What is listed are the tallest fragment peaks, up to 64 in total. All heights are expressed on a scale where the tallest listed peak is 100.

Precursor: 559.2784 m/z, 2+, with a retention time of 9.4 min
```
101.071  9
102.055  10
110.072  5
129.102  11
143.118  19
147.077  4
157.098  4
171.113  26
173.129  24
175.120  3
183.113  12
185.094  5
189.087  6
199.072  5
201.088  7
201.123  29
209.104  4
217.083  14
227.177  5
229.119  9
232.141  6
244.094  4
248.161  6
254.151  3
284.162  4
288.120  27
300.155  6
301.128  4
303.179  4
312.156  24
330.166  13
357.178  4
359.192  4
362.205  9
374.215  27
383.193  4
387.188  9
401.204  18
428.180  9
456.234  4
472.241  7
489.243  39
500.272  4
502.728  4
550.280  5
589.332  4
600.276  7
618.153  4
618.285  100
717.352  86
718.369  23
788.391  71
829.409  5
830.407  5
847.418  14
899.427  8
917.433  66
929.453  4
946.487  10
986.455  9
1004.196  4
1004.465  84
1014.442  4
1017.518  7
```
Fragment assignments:
175.120 y1
232.141 y2
303.179 y3
374.215 y4
489.243 y5
618.285 y6
717.352 y7
788.391 y8
917.433 y9
1004.465 y10
201.123 b2
330.166 b3
401.204 b4
500.272 b5
600.276 y6-18
899.427 y9-18
986.455 y10-18
183.113 b2-18
312.156 b3-18
383.193 b4-18
173.129 a2
143.118 int(AV-28)
171.113 int(AV)
189.087 int(SE-28)
199.072 int(SE-18)
201.088 int(EA)
217.083 int(SE)
229.119 int(VE)
288.120 int(SEA)
300.155 int(EAV)
387.188 int(SEAV)
102.055 immonium E
Leading candidate: ISEAVEDAAGR (confident, 99%)
Precursor mass error: +1.0 ppm
Bond coverage: 10 of 10
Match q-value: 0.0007
Specificity: one end was not made by the enzyme

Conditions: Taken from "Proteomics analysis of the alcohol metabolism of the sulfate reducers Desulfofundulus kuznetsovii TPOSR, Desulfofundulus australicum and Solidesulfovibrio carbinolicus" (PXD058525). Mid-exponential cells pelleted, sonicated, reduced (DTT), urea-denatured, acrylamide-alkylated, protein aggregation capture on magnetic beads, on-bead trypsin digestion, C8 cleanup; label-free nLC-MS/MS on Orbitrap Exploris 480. The sample: organism: Desulfofundulus kuznetsovii; strain: TPOSR; material: cells; genotype: wild type; treatment: electron donor: butanol; dose: 5 mM; medium: sulfate basal medium with cobalt and vitamin B12; time: mid-exponential phase; setting: 55 °C. The digesting enzyme was trypsin. Spectra were recorded on Orbitrap Exploris 480 using HCD fragmentation.